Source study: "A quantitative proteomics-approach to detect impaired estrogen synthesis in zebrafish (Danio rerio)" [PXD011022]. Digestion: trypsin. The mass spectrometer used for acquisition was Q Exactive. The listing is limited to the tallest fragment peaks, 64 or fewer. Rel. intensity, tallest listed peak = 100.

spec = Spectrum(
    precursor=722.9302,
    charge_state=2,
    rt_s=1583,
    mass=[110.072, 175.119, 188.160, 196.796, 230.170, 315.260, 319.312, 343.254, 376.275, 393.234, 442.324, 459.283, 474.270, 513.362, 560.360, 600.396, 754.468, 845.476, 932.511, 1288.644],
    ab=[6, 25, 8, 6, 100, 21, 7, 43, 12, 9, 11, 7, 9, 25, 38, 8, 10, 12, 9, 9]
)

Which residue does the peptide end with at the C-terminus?
K (lysine).

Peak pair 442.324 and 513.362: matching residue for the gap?
Observed difference: 71.038. Matching residue: alanine (A). Residue mass: 71.037.

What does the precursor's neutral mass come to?
Evaluating 2 × (m/z − 1.00728) gives 1443.846 Da.

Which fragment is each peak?
376.275 y1+ +K[TMT6plex], 560.360 y3+ +PS, 845.476 y6+ +PGM, 932.511 y7+ +S, 343.254 b1+ +[TMT6plex]-L, 442.324 b2+ +V, 513.362 b3+ +A, 600.396 b4+ +S, 754.468 b6+ +PG, 315.260 a1+, 230.170 cleaved tag

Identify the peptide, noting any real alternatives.
[TMT6plex]-LVASPGMPSK[TMT6plex] (0.99)

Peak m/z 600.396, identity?
Ion b4+ is the peak at m/z 600.396: the first 4 residues (LVAS), charge 1+.

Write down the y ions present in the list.
y1, y3, y6 and y7.

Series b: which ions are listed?
b1, b2, b3, b4 and b6.